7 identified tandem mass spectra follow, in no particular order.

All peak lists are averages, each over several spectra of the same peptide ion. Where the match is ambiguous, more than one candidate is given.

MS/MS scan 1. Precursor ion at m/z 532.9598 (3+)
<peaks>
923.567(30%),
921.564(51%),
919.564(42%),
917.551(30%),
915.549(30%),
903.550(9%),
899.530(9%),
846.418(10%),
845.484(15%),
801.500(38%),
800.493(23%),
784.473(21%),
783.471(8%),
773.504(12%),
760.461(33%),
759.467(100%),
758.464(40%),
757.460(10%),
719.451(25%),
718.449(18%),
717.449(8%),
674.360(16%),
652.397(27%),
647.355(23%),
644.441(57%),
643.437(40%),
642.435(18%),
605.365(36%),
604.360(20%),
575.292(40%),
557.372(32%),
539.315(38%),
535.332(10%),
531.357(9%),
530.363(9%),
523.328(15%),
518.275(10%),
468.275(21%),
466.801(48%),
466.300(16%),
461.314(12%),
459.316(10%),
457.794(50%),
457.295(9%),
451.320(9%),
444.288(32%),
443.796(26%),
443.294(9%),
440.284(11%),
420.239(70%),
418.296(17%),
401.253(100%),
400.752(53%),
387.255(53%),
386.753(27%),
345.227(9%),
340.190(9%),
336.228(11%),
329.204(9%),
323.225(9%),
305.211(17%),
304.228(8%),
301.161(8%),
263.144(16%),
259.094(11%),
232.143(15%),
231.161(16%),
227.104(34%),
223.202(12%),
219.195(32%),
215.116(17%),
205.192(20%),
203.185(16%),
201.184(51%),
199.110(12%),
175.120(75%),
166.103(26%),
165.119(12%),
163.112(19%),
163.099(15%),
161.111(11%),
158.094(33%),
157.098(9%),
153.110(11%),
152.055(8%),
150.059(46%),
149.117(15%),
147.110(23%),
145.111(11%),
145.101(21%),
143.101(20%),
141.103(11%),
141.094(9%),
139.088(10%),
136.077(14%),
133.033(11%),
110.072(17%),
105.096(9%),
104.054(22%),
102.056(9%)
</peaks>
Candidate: (+304.21)-YALVGDVGGTNAR
Reliability: good
Other candidates: none found
Monoisotopic mass: 1595.8574 Da
Explained intensity: 13%
Marked peaks:
mz,ion
136.077,Y immonium
158.094,y1-NH3
175.120,y1
305.211,tag ion
440.284,a1
468.275,b1
518.275,y5
539.315,b2
575.292,y6
652.397,b3
674.360,y7
846.418,y9

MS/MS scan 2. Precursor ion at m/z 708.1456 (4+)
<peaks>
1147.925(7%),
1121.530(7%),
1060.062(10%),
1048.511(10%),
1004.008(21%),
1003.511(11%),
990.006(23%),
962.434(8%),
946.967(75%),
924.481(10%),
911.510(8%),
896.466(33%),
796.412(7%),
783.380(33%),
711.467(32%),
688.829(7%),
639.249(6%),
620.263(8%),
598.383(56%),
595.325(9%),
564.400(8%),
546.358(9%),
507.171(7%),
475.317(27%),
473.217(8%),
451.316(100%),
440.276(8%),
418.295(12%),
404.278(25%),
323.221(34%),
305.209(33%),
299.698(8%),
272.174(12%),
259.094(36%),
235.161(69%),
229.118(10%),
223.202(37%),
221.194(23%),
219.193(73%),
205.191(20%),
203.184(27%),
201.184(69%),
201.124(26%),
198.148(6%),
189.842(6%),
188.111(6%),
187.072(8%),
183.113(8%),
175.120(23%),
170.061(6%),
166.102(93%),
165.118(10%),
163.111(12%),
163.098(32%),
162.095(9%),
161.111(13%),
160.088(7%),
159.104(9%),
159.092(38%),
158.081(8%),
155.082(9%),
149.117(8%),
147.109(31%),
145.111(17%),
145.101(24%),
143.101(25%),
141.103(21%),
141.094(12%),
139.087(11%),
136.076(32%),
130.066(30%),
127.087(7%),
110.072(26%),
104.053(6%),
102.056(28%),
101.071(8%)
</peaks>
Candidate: (+304.21)-YEGEIIQSDRPGENILLFK(+304.21)
Reliability: good
Other candidates: none found
Monoisotopic mass: 2828.5534 Da
Explained intensity: 30%
Marked peaks:
mz,ion
101.071,Q immonium
102.056,E immonium
136.076,Y immonium
299.698,y2++
305.209,tag ion
440.276,a1
451.316,y1
598.383,y2
711.467,y3
783.380,b4
896.466,b5
946.967,b14++
1003.511,b15++
1004.008,b15++ M+1
1060.062,b16++

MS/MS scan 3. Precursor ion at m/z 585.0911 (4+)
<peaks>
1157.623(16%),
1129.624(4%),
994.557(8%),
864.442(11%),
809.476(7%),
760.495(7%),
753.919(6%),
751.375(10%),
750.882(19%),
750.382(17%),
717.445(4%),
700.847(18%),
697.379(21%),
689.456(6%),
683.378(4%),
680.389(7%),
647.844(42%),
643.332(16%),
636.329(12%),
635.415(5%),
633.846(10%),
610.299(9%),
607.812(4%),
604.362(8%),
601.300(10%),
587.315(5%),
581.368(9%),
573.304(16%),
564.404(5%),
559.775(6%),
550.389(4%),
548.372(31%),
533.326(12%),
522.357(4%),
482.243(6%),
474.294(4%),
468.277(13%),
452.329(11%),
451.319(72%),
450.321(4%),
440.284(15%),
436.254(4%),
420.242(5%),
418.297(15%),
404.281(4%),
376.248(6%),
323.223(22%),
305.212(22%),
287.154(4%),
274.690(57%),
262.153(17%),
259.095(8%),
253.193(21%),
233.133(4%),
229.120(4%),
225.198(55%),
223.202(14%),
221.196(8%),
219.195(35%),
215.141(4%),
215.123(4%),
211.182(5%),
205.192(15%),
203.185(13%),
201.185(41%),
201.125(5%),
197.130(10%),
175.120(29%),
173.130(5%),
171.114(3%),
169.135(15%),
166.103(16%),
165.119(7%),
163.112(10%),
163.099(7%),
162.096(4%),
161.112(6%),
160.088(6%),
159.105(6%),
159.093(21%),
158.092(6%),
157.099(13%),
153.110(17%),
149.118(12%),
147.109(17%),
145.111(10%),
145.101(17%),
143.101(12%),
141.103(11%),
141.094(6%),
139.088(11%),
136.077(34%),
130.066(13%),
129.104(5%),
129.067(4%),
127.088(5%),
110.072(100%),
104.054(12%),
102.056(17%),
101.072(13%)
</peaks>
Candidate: (+304.21)-YLLDQGYHVIPVSPK(+304.21)
Reliability: firm
Other candidates: none found
Monoisotopic mass: 2336.3354 Da
Explained intensity: 36%
Marked peaks:
mz,ion
101.072,Q immonium
110.072,H immonium
136.077,Y immonium
274.690,y2++
305.212,tag ion
440.284,a1
451.319,y1
452.329,y1 M+1
468.277,b1
548.372,y2
581.368,b2
635.415,y3
647.844,b8++
697.379,b9++
717.445,y4-NH3
753.919,b10++
809.476,b4
994.557,b6
1129.624,a7
1157.623,b7

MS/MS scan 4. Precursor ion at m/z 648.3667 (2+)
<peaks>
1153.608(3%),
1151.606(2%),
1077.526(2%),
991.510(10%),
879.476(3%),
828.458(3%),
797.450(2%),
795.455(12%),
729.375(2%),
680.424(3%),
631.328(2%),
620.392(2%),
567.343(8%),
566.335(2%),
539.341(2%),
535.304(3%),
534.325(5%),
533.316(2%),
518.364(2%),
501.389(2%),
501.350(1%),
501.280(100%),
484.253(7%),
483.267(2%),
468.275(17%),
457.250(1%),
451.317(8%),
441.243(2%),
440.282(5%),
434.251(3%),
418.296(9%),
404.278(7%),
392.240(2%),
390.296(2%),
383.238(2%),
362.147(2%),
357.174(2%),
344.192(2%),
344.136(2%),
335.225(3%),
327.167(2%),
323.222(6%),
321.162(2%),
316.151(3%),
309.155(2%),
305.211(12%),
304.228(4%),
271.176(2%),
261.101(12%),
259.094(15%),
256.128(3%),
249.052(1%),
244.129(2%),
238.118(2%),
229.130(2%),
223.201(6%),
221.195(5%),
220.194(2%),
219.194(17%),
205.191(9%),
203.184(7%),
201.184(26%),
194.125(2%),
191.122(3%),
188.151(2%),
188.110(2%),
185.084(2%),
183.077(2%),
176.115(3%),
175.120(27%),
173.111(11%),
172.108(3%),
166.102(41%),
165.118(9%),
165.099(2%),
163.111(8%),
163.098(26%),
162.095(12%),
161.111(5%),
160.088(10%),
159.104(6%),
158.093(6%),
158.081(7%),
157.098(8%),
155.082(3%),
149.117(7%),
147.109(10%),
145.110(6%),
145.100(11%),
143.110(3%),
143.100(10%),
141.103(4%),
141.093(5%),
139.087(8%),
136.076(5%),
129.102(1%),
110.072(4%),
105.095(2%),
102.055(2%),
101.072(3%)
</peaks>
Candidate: (+304.21)-YVIDPGTAR
Reliability: firm
Other candidates: none found
Monoisotopic mass: 1294.7188 Da
Explained intensity: 32%
Marked peaks:
mz,ion
136.076,Y immonium
158.093,y1-NH3
175.120,y1
229.130,y2-NH3
238.118,internal PGT-H2O
256.128,internal PGT
305.211,tag ion
327.167,internal PGTA
440.282,a1
468.275,b1
483.267,y5-H2O
484.253,y5-NH3
501.280,y5
539.341,a2
567.343,b2
680.424,b3
729.375,y7
795.455,b4
828.458,y8

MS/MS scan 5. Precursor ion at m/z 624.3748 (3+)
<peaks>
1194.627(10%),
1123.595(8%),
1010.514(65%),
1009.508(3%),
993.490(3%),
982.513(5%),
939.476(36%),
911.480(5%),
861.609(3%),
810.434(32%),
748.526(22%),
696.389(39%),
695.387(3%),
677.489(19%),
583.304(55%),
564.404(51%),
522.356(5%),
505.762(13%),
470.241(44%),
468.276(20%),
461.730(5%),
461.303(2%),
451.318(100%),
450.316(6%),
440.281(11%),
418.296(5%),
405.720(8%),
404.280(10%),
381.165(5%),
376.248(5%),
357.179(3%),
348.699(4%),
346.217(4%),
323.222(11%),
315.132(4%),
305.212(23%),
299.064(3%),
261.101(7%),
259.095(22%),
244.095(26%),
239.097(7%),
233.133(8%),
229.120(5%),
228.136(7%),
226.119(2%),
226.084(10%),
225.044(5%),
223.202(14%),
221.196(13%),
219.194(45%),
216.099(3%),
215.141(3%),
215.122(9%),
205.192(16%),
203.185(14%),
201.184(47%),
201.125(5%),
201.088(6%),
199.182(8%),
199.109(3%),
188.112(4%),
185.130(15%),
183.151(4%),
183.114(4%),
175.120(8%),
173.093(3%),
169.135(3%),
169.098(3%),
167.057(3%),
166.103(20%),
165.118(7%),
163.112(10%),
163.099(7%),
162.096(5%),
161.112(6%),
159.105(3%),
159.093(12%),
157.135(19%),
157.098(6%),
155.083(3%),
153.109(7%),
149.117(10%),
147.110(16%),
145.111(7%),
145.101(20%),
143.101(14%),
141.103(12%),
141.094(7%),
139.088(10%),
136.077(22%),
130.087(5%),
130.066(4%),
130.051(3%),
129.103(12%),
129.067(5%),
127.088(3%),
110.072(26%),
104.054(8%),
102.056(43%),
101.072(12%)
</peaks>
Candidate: (+304.21)-YDINEAIALLK(+304.21)
Reliability: firm
Other candidates: none found
Monoisotopic mass: 1870.1025 Da
Explained intensity: 44%
Marked peaks:
mz,ion
102.056,E immonium
136.077,Y immonium
305.212,tag ion
315.132,internal NEA
357.179,internal INE
440.281,a1
451.318,y1
468.276,b1
564.404,y2
583.304,b2
677.489,y3
696.389,b3
748.526,y4
810.434,b4
861.609,y5
911.480,a5
939.476,b5
982.513,a6
993.490,b6-NH3
1010.514,b6
1123.595,b7
1194.627,b8

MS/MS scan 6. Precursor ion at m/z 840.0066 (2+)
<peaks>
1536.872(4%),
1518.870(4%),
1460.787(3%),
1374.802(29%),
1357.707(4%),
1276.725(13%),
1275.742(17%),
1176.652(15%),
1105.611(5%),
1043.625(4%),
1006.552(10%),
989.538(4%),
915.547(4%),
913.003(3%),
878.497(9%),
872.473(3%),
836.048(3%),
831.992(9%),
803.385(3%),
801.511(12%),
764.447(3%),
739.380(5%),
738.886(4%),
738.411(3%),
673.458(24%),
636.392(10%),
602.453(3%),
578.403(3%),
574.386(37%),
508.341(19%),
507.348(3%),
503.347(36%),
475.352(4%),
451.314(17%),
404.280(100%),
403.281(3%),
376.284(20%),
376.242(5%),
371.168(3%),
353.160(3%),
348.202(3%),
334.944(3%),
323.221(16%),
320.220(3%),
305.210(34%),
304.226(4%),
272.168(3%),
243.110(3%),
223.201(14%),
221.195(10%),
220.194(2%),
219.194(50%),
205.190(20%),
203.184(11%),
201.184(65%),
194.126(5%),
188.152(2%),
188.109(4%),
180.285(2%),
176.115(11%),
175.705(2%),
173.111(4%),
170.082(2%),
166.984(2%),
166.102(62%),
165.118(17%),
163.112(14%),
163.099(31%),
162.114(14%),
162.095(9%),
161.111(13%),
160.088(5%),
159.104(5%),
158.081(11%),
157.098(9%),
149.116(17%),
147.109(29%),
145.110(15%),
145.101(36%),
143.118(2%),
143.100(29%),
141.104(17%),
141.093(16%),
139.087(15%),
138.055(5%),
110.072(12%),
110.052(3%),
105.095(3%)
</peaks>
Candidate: (+304.21)-VVAVQNQQGK(+304.21)
Reliability: firm
Other candidates: none found
Monoisotopic mass: 1677.9987 Da
Explained intensity: 36%
Marked peaks:
mz,ion
305.210,tag ion
371.168,internal QNQ
376.284,a1
404.280,b1
451.314,y1
475.352,a2
503.347,b2
508.341,y2
574.386,b3
636.392,y3
673.458,b4
764.447,y4
801.511,b5
878.497,y5
915.547,b6
989.538,y6-NH3
1006.552,y6
1043.625,b7
1105.611,y7
1176.652,y8
1275.742,y9
1276.725,y9 M+1

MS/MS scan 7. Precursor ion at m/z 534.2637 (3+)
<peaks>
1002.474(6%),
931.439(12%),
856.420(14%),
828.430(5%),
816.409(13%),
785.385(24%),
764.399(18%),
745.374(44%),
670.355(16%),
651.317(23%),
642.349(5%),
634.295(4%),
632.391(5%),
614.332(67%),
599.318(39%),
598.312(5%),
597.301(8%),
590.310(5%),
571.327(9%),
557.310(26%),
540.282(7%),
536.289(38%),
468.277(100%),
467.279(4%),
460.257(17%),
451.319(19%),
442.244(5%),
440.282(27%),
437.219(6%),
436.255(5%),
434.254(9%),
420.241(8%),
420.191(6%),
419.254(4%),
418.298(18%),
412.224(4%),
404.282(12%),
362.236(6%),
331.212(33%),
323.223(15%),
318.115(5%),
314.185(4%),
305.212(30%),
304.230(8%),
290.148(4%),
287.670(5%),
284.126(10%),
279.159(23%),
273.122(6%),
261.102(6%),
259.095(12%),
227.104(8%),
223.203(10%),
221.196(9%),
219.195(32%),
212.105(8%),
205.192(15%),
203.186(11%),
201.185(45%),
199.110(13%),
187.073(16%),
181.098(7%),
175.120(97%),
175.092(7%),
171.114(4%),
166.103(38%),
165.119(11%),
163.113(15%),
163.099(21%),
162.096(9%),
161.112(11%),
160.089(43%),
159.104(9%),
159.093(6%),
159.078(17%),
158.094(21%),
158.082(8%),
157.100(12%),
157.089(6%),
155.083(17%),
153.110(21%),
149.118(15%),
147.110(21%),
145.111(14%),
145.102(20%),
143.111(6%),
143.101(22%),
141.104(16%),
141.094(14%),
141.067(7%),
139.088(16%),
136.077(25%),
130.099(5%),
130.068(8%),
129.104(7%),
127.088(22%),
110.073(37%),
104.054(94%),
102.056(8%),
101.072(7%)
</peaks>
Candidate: (+304.21)-YMAN(+0.98)AMGPEGVR
Reliability: firm
Other candidates: none found
Monoisotopic mass: 1599.7692 Da
Explained intensity: 53%
Marked peaks:
mz,ion
102.056,E immonium
104.054,M immonium
127.088,internal GP-CO
129.104,internal GV-CO
136.077,Y immonium
155.083,internal GP
157.100,internal GV
158.094,y1-NH3
159.078,internal AN(+0.98)-CO
175.120,y1
187.073,internal AN(+0.98)
199.110,internal PE-CO
227.104,internal PE
279.159,y5++
284.126,internal GPE
305.212,tag ion
314.185,y3-NH3
318.115,internal MAN(+0.98)
331.212,y3
440.282,a1
442.244,y4-H2O
460.257,y4
468.277,b1
540.282,y5-NH3
557.310,y5
571.327,a2
597.301,y6-NH3
598.312,y6-NH3 M+1
599.318,b2
614.332,y6
670.355,b3
745.374,y7
785.385,b4
816.409,y8
828.430,a5
856.420,b5
931.439,y9
1002.474,y10

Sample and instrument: The sample originates from Escherichia coli. Fragmentation: HCD.